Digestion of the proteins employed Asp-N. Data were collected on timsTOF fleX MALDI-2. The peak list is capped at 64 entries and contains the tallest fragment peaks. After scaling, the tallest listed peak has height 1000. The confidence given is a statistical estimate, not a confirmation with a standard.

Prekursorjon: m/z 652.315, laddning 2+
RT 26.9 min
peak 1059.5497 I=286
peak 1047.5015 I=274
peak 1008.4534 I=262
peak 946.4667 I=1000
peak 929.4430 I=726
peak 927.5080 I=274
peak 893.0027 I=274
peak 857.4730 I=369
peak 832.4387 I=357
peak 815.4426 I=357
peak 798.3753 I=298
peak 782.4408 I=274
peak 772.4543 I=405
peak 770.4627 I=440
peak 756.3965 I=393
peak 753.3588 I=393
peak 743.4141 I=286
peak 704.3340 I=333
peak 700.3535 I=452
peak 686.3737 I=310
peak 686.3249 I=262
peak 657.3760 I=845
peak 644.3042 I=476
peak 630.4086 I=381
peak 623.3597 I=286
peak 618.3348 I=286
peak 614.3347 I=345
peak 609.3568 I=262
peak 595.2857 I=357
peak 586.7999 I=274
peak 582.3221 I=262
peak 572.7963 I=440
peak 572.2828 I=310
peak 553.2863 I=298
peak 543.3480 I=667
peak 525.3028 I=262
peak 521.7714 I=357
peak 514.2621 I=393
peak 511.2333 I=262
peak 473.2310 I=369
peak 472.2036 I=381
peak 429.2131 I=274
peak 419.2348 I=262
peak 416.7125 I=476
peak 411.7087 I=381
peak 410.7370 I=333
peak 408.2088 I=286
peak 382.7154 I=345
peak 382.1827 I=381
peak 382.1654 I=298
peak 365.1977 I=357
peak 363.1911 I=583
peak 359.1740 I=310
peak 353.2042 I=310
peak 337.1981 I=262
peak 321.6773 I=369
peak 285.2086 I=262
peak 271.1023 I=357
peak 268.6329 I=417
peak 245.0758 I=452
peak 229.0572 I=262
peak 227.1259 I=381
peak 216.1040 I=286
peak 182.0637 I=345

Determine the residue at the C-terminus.
The residue is asparagine (N).

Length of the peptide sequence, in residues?
Residues: 11.

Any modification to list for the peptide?
No.

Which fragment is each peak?
704.33 → y6
832.44 → y7
416.71 → y7++
946.47 → y8
1059.55 → y9
245.08 → b2
472.20 → b4
756.40 → b6
521.77 → b9++
686.32 → y6-H2O
408.21 → y7-NH3++
929.44 → y8-NH3

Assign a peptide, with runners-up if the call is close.
DEINKRTNAEN (confidence 0.99)

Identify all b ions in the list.
b2, b4, b6 and b9.

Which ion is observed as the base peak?
m/z: 946.4667 | Ion: y8 | Description: the last 8 residues (NKRTNAEN), charge 1+

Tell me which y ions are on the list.
y6, y7, y8 and y9.